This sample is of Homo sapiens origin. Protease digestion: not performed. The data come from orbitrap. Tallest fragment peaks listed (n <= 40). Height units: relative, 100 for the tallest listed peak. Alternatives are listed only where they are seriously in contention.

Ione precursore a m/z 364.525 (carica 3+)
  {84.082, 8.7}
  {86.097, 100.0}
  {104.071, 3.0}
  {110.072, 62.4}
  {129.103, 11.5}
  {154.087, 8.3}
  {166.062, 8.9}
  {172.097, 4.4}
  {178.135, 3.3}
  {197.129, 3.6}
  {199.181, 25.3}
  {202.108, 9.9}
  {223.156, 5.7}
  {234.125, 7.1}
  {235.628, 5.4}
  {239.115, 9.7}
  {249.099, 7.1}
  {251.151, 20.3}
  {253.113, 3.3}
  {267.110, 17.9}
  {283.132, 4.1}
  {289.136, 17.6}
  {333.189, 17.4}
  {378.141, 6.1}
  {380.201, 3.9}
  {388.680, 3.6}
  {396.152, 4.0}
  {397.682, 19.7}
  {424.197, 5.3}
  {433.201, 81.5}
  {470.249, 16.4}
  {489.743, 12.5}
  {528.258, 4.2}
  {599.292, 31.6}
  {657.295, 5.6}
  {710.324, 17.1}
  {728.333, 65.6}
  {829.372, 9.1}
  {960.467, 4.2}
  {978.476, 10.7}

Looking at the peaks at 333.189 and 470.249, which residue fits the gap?
Observed 137.060, residue mass 137.059, matched to histidine (H).

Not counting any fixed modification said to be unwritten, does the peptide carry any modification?
None.

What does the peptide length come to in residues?
Residues: 9.

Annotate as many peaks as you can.
- 333.189: y3 +SRA
- 470.249: y4 +H
- 235.628: y4++
- 599.292: y5 +E
- 728.333: y6 +E
- 433.201: y7++ +H
- 289.136: y7+++
- 978.476: y8 +L
- 489.743: y8++
- 710.324: y6-H2O
- 424.197: y7-H2O++
- 960.467: y8-H2O
- 199.181: a2
- 223.156: LH-CO internal
- 239.115: HE-CO internal
- 249.099: HE-H2O internal
- 251.151: LH internal
- 267.110: HE internal
- 378.141: HEE-H2O internal
- 396.152: HEE internal
- 86.097: L/I immonium
- 110.072: H immonium

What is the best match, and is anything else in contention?
LLHEEHSRA
Match confidence: high, 99%